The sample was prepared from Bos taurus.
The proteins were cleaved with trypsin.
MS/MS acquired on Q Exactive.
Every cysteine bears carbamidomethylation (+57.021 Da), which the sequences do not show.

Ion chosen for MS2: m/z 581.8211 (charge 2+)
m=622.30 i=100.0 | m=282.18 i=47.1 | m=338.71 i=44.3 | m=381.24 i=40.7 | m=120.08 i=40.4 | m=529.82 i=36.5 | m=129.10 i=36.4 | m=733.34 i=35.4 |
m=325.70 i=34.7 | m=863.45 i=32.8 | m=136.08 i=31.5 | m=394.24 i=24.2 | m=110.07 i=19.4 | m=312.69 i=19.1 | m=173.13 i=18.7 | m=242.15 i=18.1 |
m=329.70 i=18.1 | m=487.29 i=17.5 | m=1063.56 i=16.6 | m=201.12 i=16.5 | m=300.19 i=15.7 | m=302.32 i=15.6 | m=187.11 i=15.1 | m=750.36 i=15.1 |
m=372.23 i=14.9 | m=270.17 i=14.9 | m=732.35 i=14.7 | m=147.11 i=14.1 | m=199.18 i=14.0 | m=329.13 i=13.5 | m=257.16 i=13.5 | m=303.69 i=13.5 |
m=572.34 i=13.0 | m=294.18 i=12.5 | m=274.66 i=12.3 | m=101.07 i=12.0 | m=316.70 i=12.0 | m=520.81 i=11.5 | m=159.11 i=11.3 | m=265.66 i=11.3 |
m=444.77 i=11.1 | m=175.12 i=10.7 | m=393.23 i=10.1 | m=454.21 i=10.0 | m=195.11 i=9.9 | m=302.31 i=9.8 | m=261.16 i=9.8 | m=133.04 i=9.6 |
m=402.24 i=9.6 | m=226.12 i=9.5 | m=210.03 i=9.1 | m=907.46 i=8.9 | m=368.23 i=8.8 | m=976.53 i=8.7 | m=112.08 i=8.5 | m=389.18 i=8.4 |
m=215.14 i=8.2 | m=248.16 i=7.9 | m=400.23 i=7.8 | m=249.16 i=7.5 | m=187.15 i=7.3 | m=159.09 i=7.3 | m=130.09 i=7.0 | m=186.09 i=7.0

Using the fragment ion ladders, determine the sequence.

The precursor m/z of 581.8211 at charge 2+ translates to a neutral mass of 1161.628 Da.

With water plus a proton (19.018) as the starting point, the y ladder from the C-terminus reads:
y1 147.11: +128.09 = K
y2 294.18: +147.07 = F
y3 454.21: +160.03 = C(+57.02)
y5 622.30: +168.09 = a gap, perhaps A + P
y6 750.36: +128.06 = Q
y7 863.45: +113.09 = L/I
y8 976.53: +113.08 = L/I
y9 1063.56: +87.03 = S
What is left from the last y ion to MH+: 99.07 = V

Stepping through the b ions from the N-terminus, beginning from a proton (1.007):
b2 187.11: +186.10 = a gap, perhaps S + V
b3 300.19: +113.08 = L/I

What the steps support is VSLLQ<168.09>CFK; they leave the rest open. I and L are not distinguished.

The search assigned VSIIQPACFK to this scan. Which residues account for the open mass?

The gap of 168.09 is PA, calculated 168.090.
The peptide's calculated mass is 1161.622 Da.

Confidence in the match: near certain
Peak identities: 147.11 = y1+ +K; 294.18 = y2+ +F; 454.21 = y3+ +C; 622.30 = y5+ +PA; 750.36 = y6+ +Q; 863.45 = y7+ +I; 976.53 = y8+ +I; 1063.56 = y9+ +S; 187.11 = b2+ +VS; 300.19 = b3+ +I; 129.10 = y1-H2O+; 130.09 = y1-NH3+; 733.34 = y6-NH3+; 282.18 = b3-H2O+; 159.11 = a2+; 329.13 = PAC internal; 101.07 = imm Q; 120.08 = imm F; 133.04 = imm C(cam)